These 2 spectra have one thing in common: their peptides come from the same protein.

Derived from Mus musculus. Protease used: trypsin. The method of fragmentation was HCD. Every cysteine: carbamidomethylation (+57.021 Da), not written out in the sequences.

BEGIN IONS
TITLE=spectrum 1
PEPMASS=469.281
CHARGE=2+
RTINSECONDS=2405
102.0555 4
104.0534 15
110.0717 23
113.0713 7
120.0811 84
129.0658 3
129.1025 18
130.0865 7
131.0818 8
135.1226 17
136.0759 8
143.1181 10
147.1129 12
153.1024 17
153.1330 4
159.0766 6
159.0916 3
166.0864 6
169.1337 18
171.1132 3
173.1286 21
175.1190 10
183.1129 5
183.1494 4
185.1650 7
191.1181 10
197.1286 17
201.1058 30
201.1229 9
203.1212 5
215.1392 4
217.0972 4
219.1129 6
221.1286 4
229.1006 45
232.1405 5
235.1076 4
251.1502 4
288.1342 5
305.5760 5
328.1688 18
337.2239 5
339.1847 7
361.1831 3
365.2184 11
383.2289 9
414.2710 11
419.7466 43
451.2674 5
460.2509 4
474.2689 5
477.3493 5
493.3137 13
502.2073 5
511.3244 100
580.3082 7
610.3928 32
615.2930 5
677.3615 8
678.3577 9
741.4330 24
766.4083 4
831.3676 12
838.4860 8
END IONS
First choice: VPMVPPGIK, 99%
Ions assigned: 104.05 [immonium M]; 129.10 [y1-H2O]; 130.09 [y1-NH3]; 147.11 [y1]; 169.13 [a2]; 197.13 [b2]; 328.17 [b3]; 365.22 [int. PPGI]; 414.27 [y4]; 419.75 [y8++]; 511.32 [y5]; 610.39 [y6]; 741.43 [y7]; 838.49 [y8]

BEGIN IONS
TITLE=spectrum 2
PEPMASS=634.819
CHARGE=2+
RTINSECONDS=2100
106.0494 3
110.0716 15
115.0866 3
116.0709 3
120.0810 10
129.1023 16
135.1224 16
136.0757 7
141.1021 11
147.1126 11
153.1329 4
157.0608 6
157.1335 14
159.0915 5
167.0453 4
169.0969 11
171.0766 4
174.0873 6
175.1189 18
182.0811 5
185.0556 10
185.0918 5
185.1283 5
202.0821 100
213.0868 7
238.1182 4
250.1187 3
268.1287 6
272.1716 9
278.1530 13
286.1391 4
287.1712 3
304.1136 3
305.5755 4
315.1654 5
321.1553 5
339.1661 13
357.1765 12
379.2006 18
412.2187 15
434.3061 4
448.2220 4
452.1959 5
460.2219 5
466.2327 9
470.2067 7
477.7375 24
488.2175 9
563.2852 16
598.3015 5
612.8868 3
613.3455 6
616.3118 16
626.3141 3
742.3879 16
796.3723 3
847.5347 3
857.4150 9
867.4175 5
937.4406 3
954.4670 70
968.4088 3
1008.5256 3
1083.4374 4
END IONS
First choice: SNIPDEYFKR, 99%
Ions assigned: 120.08 [immonium F]; 136.08 [immonium Y]; 174.09 [a2]; 175.12 [y1]; 185.06 [b2-NH3]; 185.09 [int. PD-CO]; 202.08 [b2]; 213.09 [int. PD]; 287.17 [a3]; 315.17 [b3]; 412.22 [b4]; 477.74 [y7++]; 613.35 [y4]; 742.39 [y5]; 857.42 [y6]; 937.44 [y7-NH3]; 954.47 [y7]

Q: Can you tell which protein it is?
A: Lumican (Lum, P51885).

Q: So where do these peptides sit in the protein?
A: VPMVPPGIK (61-69), SNIPDEYFKR (218-227).

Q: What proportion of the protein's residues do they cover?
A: 19 of 338 residues covered (6%).